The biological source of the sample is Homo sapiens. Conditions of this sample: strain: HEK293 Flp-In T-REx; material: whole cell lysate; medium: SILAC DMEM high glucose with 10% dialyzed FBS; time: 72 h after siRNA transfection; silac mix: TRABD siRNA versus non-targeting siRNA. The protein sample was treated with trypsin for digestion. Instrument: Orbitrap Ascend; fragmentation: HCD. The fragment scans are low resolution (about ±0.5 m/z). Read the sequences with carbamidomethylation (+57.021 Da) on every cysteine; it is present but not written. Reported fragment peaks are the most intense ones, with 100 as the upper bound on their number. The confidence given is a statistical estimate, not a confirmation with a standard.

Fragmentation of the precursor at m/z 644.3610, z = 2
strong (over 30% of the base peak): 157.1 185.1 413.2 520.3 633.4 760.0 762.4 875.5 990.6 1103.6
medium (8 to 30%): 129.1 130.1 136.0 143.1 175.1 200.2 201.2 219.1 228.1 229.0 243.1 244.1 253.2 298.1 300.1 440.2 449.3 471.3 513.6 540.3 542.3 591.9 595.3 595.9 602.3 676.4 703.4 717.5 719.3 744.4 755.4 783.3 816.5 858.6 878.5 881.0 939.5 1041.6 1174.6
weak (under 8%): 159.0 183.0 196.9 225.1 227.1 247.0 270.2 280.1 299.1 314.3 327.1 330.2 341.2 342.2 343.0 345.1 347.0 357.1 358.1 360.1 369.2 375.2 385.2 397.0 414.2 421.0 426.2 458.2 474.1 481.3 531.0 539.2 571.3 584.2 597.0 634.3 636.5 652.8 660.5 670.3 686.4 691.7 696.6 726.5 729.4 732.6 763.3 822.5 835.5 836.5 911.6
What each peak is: {"y3+": 449.3, "y4+": 520.3, "y5+": 633.4, "y6+": 762.4, "y7+": 875.5, "y8+": 990.6, "y9+": 1103.6, "y10+": 1174.6, "b3+": 298.1, "b4+": 413.2, "y2-H2O+": 330.2, "y6-H2O+": 744.4, "b3-H2O+": 280.1, "a2+": 157.1, "a3+": 270.2, "a4+": 385.2, "y1+ or b2+": 185.1, "immonium Y": 136.0, "b4+ M+1": 414.2, "y5+ M+1": 634.3, "y6+ M+1": 763.3}
Top candidate: LALDIEIATYR(+10) (prob. 0.80); or LALDLEIATYR(+10) (prob. 0.20)
Leucine and isoleucine cannot be told apart here.